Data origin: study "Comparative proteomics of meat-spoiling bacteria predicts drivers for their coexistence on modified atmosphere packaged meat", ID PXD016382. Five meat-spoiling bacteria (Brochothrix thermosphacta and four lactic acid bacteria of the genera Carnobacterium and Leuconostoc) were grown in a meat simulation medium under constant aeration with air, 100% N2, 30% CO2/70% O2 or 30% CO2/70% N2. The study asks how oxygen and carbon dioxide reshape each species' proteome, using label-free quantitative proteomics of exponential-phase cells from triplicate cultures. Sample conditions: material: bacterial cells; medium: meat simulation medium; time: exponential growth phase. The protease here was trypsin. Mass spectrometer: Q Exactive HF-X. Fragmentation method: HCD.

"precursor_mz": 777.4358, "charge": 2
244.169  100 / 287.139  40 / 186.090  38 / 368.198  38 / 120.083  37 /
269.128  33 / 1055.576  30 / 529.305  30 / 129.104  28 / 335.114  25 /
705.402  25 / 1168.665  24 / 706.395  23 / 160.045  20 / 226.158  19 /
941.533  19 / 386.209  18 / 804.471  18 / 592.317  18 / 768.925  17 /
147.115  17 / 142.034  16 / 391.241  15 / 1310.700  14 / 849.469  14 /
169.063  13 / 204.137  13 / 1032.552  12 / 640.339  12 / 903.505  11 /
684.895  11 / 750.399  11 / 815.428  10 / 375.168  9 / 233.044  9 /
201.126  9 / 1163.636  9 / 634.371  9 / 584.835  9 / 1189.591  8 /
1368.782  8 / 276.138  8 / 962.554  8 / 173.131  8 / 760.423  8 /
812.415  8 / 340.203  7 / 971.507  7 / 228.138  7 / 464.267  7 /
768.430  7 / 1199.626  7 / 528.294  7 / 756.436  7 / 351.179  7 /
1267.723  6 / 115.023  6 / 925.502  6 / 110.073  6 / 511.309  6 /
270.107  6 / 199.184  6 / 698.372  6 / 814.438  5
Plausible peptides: {"GQTVINHVLSNFPK": "firm"}
Formula: C70H112N20O20 | Monoisotopic mass: 1552.8362 Da | Precursor mass error: +13.4 ppm | Bond coverage: 11 of 13 | Protein: Peptidyl-tRNA hydrolase (pth, A0AAW8R8D8) | Location: 139-152 | Species: Carnobacterium divergens | Precursor neutral mass: 1552.857 Da
What each peak is:
H immonium	110.07
F immonium	120.08
y_1-H2O	129.10
y_1	147.12
b_2-NH3	169.06
internal-TV-CO	173.13
b_2	186.09
internal-TV	201.13
y_2-H2O	226.16
internal-IN	228.14
y_2	244.17
b_3-H2O	269.13
b_3	287.14
b_4-H2O	368.20
b_4	386.21
y_3	391.24
internal-VINH	464.27
y_9^2	528.29
y_10^2	584.84
y_5	592.32
y_11^2	634.37
y_12^2	684.90
y_6	705.40
b_7	750.40
precursor-H2O^2	768.43
precursor-NH3^2	768.93
y_7	804.47
b_8	849.47
y_8	941.53
b_9	962.55
b_10-NH3	1032.55
y_9	1055.58
b_11	1163.64
y_10	1168.67
y_11	1267.72
b_12	1310.70
y_12	1368.78
Another precursor seems to contribute: KLVEENTPYNIEFVQPVEGK/3 at m/z 778.42, with y_2 204.14, y_5 529.31, y_7 756.44, b_7 814.44, y_8 903.51